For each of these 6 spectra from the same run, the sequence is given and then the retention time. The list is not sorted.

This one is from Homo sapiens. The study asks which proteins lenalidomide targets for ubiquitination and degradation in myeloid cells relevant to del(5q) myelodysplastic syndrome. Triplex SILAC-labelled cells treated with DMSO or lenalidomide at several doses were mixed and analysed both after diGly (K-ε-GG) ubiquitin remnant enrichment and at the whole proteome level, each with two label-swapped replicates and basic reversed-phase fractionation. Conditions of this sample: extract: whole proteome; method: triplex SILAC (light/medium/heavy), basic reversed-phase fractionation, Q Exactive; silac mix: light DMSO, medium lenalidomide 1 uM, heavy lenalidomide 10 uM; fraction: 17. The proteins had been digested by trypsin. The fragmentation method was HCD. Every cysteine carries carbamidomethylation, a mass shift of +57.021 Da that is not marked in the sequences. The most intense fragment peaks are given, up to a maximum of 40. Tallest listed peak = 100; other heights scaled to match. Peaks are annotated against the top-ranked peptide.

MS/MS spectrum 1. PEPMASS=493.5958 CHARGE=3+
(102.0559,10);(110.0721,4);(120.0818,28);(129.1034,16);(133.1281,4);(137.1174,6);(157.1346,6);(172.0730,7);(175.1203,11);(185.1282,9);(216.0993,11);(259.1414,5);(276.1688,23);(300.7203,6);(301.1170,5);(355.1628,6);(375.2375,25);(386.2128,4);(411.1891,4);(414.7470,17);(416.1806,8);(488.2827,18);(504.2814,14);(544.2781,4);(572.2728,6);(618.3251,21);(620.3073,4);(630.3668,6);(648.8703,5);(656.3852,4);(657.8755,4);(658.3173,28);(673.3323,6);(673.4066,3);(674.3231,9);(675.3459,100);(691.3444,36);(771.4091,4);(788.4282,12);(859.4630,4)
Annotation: [(175.1203, "y1 +R"), (375.2375, "y3 +VT"), (504.2814, "y4 +E"), (618.3251, "y5 +N"), (675.3459, "y6 +G"), (788.4282, "y7 +I"), (859.4630, "y8 +A"), (276.1688, "b2 +FK"), (620.3073, "b5 +NTE"), (691.3444, "b6 +A"), (658.3173, "y6-NH3"), (771.4091, "y7-NH3"), (673.3323, "b6-H2O"), (674.3231, "b6-NH3"), (157.1346, "internal AI-CO"), (172.0730, "internal GN"), (185.1282, "internal AI"), (216.0993, "internal NT"), (301.1170, "internal GNE"), (416.1806, "internal NTEA"), (102.0559, "imm E"), (120.0818, "imm F")]
Top hit: FKNTEAIGNEVTR
Certainty: 98%
Retention time: 29.2 min

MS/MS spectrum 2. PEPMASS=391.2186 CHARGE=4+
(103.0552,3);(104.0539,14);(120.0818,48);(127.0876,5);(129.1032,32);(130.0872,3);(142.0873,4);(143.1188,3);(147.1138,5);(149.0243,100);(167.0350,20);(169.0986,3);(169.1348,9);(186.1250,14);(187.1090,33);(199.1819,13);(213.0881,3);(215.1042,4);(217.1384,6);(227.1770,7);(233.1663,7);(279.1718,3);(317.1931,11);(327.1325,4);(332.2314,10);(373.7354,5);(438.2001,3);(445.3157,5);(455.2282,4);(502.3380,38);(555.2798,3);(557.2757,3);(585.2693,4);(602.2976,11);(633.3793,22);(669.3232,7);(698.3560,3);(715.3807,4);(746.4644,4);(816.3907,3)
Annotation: [(147.1138, "y1 +K"), (332.2314, "y3 +GK"), (445.3157, "y4 +L"), (502.3380, "y5 +G"), (633.3793, "y6 +M"), (317.1931, "y6++"), (746.4644, "y7 +L"), (373.7354, "y7++"), (215.1042, "b2 +DV"), (555.2798, "b5 +KPD"), (669.3232, "b6 +N"), (816.3907, "b7 +F"), (129.1032, "y1-H2O"), (130.0872, "y1-NH3"), (187.1090, "a2"), (186.1250, "internal GK"), (213.0881, "internal PD"), (327.1325, "internal PDN"), (455.2282, "internal KPDN"), (104.0539, "imm M"), (120.0818, "imm F")]
Top hit: DVKPDNFLMGLGKK
Certainty: 99%
Retention time: 58.6 min

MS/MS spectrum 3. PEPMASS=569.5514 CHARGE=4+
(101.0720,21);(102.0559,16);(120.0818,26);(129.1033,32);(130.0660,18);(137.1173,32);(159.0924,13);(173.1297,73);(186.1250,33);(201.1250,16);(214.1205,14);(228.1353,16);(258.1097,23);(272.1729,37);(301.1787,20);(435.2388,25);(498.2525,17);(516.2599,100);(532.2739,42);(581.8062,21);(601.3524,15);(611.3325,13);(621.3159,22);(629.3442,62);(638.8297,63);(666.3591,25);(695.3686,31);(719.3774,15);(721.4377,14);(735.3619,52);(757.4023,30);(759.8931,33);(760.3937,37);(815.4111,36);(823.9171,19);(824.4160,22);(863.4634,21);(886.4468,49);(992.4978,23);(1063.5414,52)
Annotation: [(272.1729, "y2 +PR"), (435.2388, "y3 +Y"), (621.3159, "y4 +W"), (735.3619, "y5 +N"), (863.4634, "y6 +K"), (992.4978, "y7 +E"), (1063.5414, "y8 +A"), (532.2739, "y8++"), (581.8062, "y9++ +V"), (638.8297, "y10++ +N"), (695.3686, "y11++ +I"), (759.8931, "y12++ +E"), (823.9171, "y13++ +Q"), (186.1250, "b2 +KG"), (516.2599, "b5 +GSW"), (629.3442, "b6 +I"), (757.4023, "b7 +Q"), (886.4468, "b8 +E"), (815.4111, "y13-NH3++"), (498.2525, "b5-H2O"), (611.3325, "b6-H2O"), (601.3524, "a6"), (214.1205, "internal NV"), (228.1353, "internal IN"), (258.1097, "internal QE"), (101.0720, "imm Q"), (102.0559, "imm E"), (159.0924, "imm W"), (760.3937, "y12++ iso1"), (824.4160, "y13++ iso1")]
Top hit: KGGSWIQEINVAEKNWYPR
Certainty: 99%
Retention time: 71.4 min

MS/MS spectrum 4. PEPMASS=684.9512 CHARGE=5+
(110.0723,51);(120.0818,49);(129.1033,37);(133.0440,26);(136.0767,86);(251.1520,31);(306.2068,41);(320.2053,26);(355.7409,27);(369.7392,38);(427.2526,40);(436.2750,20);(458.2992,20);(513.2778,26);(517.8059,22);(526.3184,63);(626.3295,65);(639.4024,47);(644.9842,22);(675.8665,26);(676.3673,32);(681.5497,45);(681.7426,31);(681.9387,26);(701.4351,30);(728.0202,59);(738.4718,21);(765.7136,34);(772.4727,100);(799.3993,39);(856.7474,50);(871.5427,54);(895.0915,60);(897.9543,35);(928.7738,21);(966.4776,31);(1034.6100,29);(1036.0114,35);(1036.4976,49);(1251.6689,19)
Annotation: [(458.2992, "y4"), (701.4351, "y6 +SR"), (772.4727, "y7 +A"), (871.5427, "y8 +V"), (436.2750, "y8++"), (1034.6100, "y9 +Y"), (517.8059, "y9++"), (1251.6689, "y11 +GC"), (626.3295, "y11++"), (675.8665, "y12++ +V"), (897.9543, "y17++"), (966.4776, "y18++ +H"), (728.0202, "y20+++ +SY"), (765.7136, "y21+++ +L"), (799.3993, "y22+++ +T"), (856.7474, "y24+++ +GD"), (895.0915, "y25+++ +D"), (526.3184, "b4"), (639.4024, "b5 +L"), (320.2053, "b5++"), (738.4718, "b6 +V"), (369.7392, "b6++"), (427.2526, "b7++ +D"), (513.2778, "b9++ +GD"), (1036.0114, "b19++"), (129.1033, "y1-H2O"), (681.5497, "p-NH3^5"), (251.1520, "internal HI"), (110.0723, "imm H"), (120.0818, "imm F"), (133.0440, "imm C(cam)"), (136.0767, "imm Y"), (676.3673, "y12++ iso1")]
Top hit: FKHILVDGDTLSYHGNSGEVGCYVASRPLTK
Certainty: 99%
Retention time: 54.9 min

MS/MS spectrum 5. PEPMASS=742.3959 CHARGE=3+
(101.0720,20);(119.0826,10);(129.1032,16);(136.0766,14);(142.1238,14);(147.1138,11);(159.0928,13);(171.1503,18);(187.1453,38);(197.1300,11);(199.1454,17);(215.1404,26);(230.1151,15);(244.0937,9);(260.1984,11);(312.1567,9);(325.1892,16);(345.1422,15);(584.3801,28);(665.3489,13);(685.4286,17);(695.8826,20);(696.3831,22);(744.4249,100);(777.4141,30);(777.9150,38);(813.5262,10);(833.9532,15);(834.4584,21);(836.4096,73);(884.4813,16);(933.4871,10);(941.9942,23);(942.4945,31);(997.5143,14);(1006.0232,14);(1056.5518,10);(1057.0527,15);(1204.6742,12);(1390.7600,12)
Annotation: [(147.1138, "y1 +K"), (260.1984, "y2 +I"), (584.3801, "y5 +PVQ"), (685.4286, "y6 +T"), (813.5262, "y7 +K"), (1204.6742, "y10 +NNY"), (1390.7600, "y11 +W"), (695.8826, "y11++"), (777.4141, "y12++ +Y"), (833.9532, "y13++ +L"), (884.4813, "y14++ +T"), (941.9942, "y15++ +D"), (1006.0232, "y16++ +Q"), (1056.5518, "y17++ +T"), (215.1404, "b2 +IT"), (129.1032, "y1-H2O"), (933.4871, "y15-NH3++"), (997.5143, "y16-NH3++"), (197.1300, "b2-H2O"), (325.1892, "b3-H2O"), (187.1453, "a2"), (230.1151, "internal TQ"), (244.0937, "internal QD"), (345.1422, "internal TQD"), (101.0720, "imm Q"), (136.0766, "imm Y"), (159.0928, "imm W"), (696.3831, "y11++ iso1"), (777.9150, "y12++ iso1"), (834.4584, "y13++ iso1"), (942.4945, "y15++ iso1"), (1057.0527, "y17++ iso1")]
Top hit: ITQDTLYWNNYKTPVQIK
Certainty: 99%
Retention time: 63.3 min

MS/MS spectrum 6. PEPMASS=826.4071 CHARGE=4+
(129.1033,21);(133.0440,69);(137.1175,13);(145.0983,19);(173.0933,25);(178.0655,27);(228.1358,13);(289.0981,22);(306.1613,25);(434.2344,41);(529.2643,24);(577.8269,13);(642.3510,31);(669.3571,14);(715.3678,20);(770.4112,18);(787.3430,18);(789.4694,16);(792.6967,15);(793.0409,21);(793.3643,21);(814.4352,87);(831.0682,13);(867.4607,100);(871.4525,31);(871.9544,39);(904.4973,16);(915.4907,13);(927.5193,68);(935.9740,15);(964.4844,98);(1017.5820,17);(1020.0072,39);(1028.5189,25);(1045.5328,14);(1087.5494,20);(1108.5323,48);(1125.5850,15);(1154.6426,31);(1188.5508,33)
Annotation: [(306.1613, "y2 +MR"), (789.4694, "y6"), (904.4973, "y7 +D"), (1017.5820, "y8 +L"), (1154.6426, "y9 +H"), (577.8269, "y9++"), (871.4525, "y13++"), (935.9740, "y14++ +E"), (964.4844, "y15++ +G"), (1028.5189, "y16++ +Q"), (1108.5323, "y17++ +C"), (1188.5508, "y18++ +C"), (792.6967, "y18+++"), (173.0933, "b2 +TA"), (715.3678, "b7"), (814.4352, "b8 +V"), (927.5193, "b9 +L"), (1087.5494, "b10 +C"), (1020.0072, "y16-NH3++"), (145.0983, "a2"), (289.0981, "internal CQ"), (133.0440, "imm C(cam)"), (871.9544, "y13++ iso1")]
Top hit: TALKEDGVLCCQGECQWLHLDLIKEMR
Certainty: 99%
Retention time: 76.7 min